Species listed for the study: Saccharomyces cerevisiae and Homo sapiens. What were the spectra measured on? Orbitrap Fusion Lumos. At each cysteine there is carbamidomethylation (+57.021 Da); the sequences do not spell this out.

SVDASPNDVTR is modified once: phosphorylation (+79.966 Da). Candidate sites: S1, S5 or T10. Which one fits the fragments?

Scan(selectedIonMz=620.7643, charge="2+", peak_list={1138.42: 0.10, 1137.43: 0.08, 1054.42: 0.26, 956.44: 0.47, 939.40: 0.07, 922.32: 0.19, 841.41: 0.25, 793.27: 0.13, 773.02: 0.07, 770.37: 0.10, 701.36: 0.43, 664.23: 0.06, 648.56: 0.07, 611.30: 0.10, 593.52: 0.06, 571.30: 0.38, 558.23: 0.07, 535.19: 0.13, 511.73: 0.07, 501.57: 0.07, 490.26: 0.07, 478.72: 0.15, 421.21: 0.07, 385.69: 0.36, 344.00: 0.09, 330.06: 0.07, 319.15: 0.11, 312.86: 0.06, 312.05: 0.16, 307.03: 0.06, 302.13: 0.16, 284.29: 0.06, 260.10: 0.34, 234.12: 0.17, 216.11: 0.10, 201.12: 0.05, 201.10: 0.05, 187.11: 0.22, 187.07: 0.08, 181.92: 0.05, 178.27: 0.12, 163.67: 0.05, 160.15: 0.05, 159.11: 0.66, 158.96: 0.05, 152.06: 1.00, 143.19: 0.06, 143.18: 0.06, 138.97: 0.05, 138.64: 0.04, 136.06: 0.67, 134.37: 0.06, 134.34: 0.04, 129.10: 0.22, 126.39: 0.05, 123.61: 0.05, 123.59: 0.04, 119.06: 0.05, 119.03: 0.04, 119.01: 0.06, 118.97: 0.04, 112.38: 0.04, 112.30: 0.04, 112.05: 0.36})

The peptide is SVDAS[Phospho]PNDVTR; the site is S5. The fragment evidence, b2 at 187.11, b3 at 302.13 and y9 at 1054.42, agrees with S5 but not with S1. Checked against y4 at 490.26 and y6 at 701.36: S5 fits, no fit for T10.

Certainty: 99%
Ions assigned:
y4 490.26
y6 701.36
y9 1054.42
b2 187.11
b3 302.13
y7-H3PO4 770.37
y7-H3PO4++ 385.69
y8-H3PO4 841.41
y8-H3PO4++ 421.21
y9-H3PO4 956.44
y9-H3PO4++ 478.72
a2 159.11